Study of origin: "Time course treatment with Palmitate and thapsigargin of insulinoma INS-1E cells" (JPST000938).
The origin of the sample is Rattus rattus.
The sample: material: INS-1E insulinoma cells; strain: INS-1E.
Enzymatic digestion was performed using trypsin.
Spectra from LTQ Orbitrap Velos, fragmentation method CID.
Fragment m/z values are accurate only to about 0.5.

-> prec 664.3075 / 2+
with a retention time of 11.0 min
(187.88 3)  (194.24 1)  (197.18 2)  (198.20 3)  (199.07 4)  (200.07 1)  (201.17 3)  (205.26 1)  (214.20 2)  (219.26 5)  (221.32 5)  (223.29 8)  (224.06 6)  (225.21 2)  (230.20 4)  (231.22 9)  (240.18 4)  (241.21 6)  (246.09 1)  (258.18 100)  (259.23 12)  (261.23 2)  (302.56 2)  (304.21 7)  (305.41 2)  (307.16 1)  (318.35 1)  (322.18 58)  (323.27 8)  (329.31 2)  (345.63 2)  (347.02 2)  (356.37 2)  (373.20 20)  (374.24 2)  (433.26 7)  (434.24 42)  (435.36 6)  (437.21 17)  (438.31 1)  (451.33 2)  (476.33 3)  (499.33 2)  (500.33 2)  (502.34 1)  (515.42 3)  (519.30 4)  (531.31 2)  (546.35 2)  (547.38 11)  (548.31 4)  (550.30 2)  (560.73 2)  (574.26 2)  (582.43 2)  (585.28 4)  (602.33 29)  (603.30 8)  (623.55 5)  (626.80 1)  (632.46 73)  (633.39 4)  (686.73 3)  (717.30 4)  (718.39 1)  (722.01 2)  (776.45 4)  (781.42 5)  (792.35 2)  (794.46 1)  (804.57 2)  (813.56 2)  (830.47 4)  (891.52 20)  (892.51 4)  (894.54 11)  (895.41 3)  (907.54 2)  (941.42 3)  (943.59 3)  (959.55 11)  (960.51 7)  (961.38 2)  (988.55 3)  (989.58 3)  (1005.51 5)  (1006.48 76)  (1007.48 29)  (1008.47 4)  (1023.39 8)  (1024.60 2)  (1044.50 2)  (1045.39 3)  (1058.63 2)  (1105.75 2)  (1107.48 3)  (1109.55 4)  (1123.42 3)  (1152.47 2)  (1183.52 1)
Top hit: (itraq8)-EIDNDDM(ox)R - 0.95
PTMs: an iTRAQ 8-plex tag on the N-terminus and oxidation on M7
Elemental formula: C45[13C]7H86N15[15N]O22S
Theoretical neutral mass: 1326.6028 Da
Share of listed intensity explained: 39%
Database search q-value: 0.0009
Observed mass: 1326.600 Da
Order not shown by the fragments: D3-N4, M7-R8
Peak labels:
304.21  y2-H2O
322.18  y2
434.24  b1
435.36  b1 13C
437.21  y3
438.31  y3 13C
519.30  a2
547.38  b2
548.31  b2 13C
776.45  b4
781.42  y6
891.52  b5
892.51  b5 13C
894.54  y7
895.41  y7 13C
988.55  b6-H2O
1006.48  b6
1007.48  b6 13C